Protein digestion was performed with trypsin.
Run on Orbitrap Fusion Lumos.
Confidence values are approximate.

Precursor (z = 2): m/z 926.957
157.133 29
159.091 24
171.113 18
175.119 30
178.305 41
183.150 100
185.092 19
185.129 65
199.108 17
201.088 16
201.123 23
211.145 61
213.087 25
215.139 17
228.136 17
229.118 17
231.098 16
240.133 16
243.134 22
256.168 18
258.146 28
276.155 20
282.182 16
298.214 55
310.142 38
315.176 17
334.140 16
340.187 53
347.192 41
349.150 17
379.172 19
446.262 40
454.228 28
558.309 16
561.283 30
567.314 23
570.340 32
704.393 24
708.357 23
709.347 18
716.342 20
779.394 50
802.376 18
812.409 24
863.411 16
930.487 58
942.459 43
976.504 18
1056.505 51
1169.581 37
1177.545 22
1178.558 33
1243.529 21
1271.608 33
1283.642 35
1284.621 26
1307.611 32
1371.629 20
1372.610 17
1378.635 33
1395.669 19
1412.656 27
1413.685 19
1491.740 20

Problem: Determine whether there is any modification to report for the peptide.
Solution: No modification to report.

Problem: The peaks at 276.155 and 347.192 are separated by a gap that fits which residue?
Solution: Observed difference: 71.037. Matching residue: alanine (A). Residue mass: 71.037.

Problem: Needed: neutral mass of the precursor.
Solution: The expression (m/z − 1.00728) × 2 evaluates to 1851.899 Da.

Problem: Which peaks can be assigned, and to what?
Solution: {"y2": 276.16, "y3": 347.19, "y4": 446.26, "y5": 561.28, "y6": 708.36, "y7": 779.39, "y8": 942.46, "y9": 1056.51, "y10": 1169.58, "y11": 1283.64, "y12": 1412.66, "b2": 231.10, "y2-18": 258.15, "b2-18": 213.09, "b3-18": 310.14, "internal AFD": 334.14, "internal PLE": 340.19, "internal NYA": 349.15, "internal PLEN": 454.23, "internal PLENL": 567.31}

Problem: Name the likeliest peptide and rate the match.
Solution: ETPLENLNYAFDVAEK
Estimated confidence: 99%

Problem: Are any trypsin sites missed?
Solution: No, none.